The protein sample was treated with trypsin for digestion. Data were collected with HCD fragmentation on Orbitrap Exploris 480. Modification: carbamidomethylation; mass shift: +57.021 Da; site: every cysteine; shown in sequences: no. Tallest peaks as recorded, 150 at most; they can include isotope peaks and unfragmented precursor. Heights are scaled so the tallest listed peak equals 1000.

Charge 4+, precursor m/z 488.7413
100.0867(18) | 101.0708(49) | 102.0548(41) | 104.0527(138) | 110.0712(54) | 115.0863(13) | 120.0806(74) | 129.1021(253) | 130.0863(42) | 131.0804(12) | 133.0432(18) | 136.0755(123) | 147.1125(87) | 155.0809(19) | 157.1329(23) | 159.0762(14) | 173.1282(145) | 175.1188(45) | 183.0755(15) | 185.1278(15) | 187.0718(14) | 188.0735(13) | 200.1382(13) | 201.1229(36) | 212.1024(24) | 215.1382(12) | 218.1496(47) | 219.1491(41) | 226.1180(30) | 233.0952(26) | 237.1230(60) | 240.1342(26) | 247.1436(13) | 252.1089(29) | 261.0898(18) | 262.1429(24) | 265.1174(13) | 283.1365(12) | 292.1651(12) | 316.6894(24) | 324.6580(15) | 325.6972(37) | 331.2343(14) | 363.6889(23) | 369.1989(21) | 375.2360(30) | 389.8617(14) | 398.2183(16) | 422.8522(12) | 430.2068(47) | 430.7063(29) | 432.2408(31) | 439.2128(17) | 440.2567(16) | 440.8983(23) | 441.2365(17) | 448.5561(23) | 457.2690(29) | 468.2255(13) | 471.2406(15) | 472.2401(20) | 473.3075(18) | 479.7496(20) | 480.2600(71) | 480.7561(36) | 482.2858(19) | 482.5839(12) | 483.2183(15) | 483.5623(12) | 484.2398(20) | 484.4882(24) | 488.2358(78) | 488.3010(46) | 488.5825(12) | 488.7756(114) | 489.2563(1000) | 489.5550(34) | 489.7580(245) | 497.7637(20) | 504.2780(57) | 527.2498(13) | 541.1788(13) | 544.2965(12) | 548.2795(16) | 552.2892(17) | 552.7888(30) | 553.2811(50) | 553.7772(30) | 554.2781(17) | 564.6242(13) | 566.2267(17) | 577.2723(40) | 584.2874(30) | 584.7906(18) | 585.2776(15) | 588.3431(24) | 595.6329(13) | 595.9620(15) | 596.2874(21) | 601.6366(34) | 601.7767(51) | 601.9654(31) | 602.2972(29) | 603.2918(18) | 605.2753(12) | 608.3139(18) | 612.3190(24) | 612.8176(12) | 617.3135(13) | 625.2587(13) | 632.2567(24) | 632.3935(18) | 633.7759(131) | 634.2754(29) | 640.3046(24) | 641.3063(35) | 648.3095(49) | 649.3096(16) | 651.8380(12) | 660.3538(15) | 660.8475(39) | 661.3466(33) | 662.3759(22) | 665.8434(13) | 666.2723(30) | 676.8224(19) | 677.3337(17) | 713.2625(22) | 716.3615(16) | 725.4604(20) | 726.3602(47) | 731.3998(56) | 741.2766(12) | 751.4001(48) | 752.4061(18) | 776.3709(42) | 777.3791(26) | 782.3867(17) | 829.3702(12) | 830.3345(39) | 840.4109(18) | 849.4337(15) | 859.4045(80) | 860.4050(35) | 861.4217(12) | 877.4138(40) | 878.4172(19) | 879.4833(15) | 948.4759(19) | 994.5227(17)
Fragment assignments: 147.1125 (y1 +K), 218.1496 (y2 +A), 331.2343 (y3 +L), 473.3075 (y5 +AA), 588.3431 (y6 +D), 751.4001 (y7 +Y), 879.4833 (y8 +K), 440.2567 (y8(2+)), 994.5227 (y9 +N[Deamidated]), 497.7637 (y9(2+)), 612.3190 (y11(2+) +TQ), 660.8475 (y12(2+) +P), 440.8983 (y12(3+)), 782.3867 (y14(2+) +NE), 564.6242 (y15(3+) +K), 261.0898 (b2 +ME), 129.1021 (y1-18), 130.0863 (y1-17), 200.1382 (y2-18), 201.1229 (y2-17), 552.7888 (y10-18(2+)), 553.2811 (y10-17(2+)), 651.8380 (y12-18(2+)), 716.3615 (y13-18(2+)), 233.0952 (a2), 484.2398 (p-18(4+)), 484.4882 (p-17(4+)), 101.0708 (imm. Q), 102.0548 (imm. E), 104.0527 (imm. M), 136.0755 (imm. Y), 441.2365 (y12(3+) M+1), 612.8176 (y11(2+) M+1), 661.3466 (y12(2+) M+1), 752.4061 (y7 M+1)
Matches:
  MEKNEPTQN[Deamidated]KYDAALAK, 98%
Chemical formula: C83H134N22O30S; Theoretical neutral mass: 1950.9357 Da; Mass error: +0.2 ppm; Intensity explained: 24%; Backbone bonds with an ion: 12 of 16; Source protein: Deoxyribose-phosphate aldolase (deoC, A0A6N2WX37); Position in protein: 1-17; Organism: Bacteroides intestinalis; Order not shown by the fragments: M1-E2, N4-E5, T7-Q8